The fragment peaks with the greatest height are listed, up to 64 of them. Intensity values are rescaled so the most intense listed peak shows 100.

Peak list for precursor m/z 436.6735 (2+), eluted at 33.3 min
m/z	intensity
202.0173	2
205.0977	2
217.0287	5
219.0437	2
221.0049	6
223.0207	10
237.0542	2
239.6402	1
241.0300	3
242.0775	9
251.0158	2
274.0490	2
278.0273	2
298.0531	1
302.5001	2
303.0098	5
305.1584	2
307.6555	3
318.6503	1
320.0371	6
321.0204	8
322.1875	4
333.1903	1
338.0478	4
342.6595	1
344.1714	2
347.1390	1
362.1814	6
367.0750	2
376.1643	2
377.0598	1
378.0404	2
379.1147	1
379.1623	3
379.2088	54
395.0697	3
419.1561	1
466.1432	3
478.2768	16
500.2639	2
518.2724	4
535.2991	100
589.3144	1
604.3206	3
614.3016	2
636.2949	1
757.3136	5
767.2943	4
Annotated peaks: [(322.1875, "y2"), (379.2088, "y3"), (478.2768, "y4"), (239.6402, "y4^2"), (535.2991, "y5"), (757.3136, "y6"), (379.1623, "y6^2"), (338.0478, "b2"), (395.0697, "b3"), (305.1584, "y2-NH3"), (362.1814, "y3-NH3"), (518.2724, "y5-NH3"), (320.0371, "b2-H2O"), (377.0598, "b3-H2O"), (367.0750, "a3"), (205.0977, "internal-GF")]
Suggested sequence: DC[+119.0041]GVGFR
Match probability: 0.90
Mods: cysteinylation on C2; Elemental formula: C34H53N11O12S2; Calculated mass: 871.3317 Da; Explained intensity: 70%; Backbone bonds with an ion: 5 of 6; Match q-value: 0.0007; From protein: Midkine (MDK, P21741); Position in protein: 51-57; Protein's organism: Homo sapiens; Precursor neutral mass: 871.332 Da; Residues the ladder does not order: F6-R7

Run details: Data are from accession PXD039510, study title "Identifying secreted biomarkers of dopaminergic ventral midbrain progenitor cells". Taxon: Homo sapiens. Sample details: method: label-free LC-MS/MS, Q Exactive HF-X. Digestion protease: trypsin. Fragmentation = HCD.